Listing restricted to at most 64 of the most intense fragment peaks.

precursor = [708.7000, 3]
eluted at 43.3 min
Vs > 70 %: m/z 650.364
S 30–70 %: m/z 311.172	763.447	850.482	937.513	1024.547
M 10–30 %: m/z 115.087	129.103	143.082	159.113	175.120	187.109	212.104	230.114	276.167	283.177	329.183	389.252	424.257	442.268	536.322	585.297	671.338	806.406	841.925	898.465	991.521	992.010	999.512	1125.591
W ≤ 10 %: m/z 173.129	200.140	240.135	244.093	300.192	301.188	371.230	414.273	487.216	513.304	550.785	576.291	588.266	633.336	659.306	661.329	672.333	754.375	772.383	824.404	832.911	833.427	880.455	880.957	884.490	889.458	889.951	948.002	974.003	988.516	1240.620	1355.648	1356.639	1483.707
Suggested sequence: LEKIRQ[+0.9840]DDTSSSINFLTR
Match probability: 70%
Runners-up: LEKIR[+0.9840]QDDTSSSINFLTR (20%)
The site of the modification is ambiguous.
Species: Homo sapiens
Annotated peaks, taking the likeliest candidate: {"175.120": "y1", "276.167": "y2", "371.230": "b3", "389.252": "y3", "536.322": "y4", "550.785": "b9^2+", "585.297": "b10-H2O^2+", "633.336": "y5-NH3", "650.364": "y5", "672.333": "b12-H2O^2+", "763.447": "y6", "850.482": "y7", "884.490": "b7", "937.513": "y8", "999.512": "b8", "1024.547": "y9", "1125.591": "y10", "1240.620": "y11", "1355.648": "y12"}

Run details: Species: Homo sapiens. Cleaved with trypsin. How were the ions fragmented? By HCD.